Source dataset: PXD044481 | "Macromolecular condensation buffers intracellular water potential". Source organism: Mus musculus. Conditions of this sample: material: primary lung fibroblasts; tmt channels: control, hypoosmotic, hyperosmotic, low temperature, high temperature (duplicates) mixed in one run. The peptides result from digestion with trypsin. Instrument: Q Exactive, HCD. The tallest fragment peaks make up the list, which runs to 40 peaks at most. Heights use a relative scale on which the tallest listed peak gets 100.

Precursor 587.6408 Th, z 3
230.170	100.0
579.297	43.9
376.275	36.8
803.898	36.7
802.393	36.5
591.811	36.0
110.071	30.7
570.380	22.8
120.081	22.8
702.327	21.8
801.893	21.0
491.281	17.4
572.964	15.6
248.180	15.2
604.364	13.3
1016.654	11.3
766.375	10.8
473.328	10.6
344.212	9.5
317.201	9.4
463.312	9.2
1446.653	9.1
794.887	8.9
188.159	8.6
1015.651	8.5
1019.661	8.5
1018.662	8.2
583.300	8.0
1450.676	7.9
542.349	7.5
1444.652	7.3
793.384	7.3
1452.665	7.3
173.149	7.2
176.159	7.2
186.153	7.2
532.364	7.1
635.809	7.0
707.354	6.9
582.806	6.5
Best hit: [TMT6plex]-SFDQLTPEESK[TMT6plex] with a sodium ion in place of a proton (+21.982 Da); the site is not settled [strong, 90%]
Source protein: Calumenin (Calu, O35887); Observed mass: 1759.901 Da
Peak annotations: 376.28 [y1]; 463.31 [y2]; 591.81 [y8^2]; 317.20 [b1]; 579.30 [b3]; 707.35 [b4]; 582.81 [y8-H2O^2]; 583.30 [y8-NH3^2]; 120.08 [F immonium]; 230.17 [cleaved tag]